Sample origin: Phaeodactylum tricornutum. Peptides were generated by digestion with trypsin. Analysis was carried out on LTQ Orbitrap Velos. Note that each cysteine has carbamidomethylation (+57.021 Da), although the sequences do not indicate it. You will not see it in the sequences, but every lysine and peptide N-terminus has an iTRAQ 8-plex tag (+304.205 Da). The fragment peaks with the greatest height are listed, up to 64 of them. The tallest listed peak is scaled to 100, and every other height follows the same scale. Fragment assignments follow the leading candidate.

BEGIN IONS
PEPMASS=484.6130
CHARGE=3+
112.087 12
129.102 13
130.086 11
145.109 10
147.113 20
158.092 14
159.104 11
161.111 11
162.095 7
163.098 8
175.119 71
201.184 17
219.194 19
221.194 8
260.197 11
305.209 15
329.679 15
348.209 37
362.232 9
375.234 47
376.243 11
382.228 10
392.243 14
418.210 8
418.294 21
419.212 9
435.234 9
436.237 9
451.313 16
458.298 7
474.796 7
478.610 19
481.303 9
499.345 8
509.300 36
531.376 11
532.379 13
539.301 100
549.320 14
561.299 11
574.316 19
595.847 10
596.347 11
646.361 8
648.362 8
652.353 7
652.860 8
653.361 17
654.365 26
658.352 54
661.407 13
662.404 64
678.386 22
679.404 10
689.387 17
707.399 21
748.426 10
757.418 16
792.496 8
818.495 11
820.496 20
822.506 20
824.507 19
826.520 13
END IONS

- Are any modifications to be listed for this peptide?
  No reportable modification.

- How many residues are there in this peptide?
  10 residues long.

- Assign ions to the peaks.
  175.119	y1 +R
375.234	y3 +LS
561.299	y5 +AD
658.352	y6 +P
329.679	y6^2+
757.418	y7 +V
392.243	b1 +S
348.209	b3^2+ +FR
539.301	b7^2+
595.847	b8^2+ +L
158.092	y1-NH3
678.386	b3-NH3
478.610	parent-H2O^3+
112.087	immonium R-NH3
596.347	b8^2+ M+1

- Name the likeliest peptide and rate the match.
  SFRVPADLSR - 99%

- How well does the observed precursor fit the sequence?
  The computed m/z is 484.6139; the error is therefore -1.9 ppm.

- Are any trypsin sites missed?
  1 (after R3).